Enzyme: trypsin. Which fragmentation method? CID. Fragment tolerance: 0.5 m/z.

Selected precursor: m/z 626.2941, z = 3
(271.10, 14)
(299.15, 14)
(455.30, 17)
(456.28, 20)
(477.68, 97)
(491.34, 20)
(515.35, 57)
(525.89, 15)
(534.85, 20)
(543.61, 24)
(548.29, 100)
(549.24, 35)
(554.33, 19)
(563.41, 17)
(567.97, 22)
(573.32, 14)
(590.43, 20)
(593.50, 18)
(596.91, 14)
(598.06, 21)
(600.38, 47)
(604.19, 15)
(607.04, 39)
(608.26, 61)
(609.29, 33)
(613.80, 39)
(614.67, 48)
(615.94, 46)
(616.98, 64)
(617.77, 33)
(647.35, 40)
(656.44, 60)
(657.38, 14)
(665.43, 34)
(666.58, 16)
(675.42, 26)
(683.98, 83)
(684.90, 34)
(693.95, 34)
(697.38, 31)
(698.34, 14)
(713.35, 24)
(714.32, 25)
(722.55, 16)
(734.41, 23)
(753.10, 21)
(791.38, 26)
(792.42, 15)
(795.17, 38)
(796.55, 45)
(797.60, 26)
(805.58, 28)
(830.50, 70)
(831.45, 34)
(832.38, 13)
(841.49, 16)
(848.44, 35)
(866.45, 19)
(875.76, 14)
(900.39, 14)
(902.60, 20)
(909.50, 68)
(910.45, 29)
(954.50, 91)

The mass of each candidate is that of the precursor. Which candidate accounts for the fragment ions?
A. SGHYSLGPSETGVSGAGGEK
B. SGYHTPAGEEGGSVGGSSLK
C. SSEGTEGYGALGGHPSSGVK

Pick B, SGYHTPAGEEGGSVGGSSLK. Matching b and y ions: 2 for A, 17 for B and 1 for C.

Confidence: 0.99
Identified fragments: 491.34 -> y5, 548.29 -> y6, 647.35 -> y7, 734.41 -> y8, 791.38 -> y9, 848.44 -> y10, 714.32 -> b7, 900.39 -> b9, 515.35 -> b10(2+), 543.61 -> b11(2+), 615.94 -> b13(2+), 665.43 -> b14(2+), 693.95 -> b15(2+), 722.55 -> b16(2+), 534.85 -> b11-H2O(2+), 563.41 -> b12-H2O(2+), 713.35 -> b16-H2O(2+), 549.24 -> y6 13C, 792.42 -> y9 13C